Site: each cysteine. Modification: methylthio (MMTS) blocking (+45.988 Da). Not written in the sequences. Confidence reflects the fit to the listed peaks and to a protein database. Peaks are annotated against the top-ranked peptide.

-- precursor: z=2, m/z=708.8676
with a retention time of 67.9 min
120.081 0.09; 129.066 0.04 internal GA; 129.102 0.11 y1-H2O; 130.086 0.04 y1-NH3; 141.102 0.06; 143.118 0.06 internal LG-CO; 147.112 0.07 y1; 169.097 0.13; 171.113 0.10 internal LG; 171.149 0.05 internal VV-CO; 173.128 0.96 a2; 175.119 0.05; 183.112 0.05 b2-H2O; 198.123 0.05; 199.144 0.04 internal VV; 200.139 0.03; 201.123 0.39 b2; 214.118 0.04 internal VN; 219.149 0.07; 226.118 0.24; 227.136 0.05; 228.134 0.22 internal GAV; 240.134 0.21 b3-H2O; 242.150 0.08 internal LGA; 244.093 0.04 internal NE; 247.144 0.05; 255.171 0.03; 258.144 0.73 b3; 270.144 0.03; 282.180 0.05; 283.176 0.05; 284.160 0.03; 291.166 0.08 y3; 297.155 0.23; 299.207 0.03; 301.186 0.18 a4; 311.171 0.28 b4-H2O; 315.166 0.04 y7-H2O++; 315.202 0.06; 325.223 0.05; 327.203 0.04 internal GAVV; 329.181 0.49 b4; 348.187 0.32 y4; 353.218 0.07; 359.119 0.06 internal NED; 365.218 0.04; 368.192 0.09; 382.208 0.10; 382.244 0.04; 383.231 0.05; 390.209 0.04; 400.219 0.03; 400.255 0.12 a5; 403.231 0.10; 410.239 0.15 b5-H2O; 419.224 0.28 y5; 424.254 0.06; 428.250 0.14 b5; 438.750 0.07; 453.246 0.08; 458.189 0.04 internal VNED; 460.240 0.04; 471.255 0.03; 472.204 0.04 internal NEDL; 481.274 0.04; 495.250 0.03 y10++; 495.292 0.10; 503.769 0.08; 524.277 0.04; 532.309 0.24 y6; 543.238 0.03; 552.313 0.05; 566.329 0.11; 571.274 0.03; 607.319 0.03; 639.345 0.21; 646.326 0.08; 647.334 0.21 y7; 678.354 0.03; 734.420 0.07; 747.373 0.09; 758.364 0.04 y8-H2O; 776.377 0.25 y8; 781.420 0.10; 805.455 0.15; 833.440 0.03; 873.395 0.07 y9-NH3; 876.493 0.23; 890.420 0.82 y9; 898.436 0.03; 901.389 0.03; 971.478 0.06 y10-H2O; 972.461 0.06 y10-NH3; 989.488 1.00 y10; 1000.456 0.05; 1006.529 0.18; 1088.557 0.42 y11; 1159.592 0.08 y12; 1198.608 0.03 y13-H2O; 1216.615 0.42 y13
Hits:
1) SLGAVVNEDLAGGSK: 99%
Modifications: none; Theoretical neutral mass: 1415.7256 Da; Intensity explained: 70%; Cleavages seen: 12 of 14; Order not shown by the fragments: S1-L2, G13-S14

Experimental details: The sample derives from Marchantia polymorpha. Digestion: trypsin. Instrument: Orbitrap Exploris 480 (fragmentation by HCD).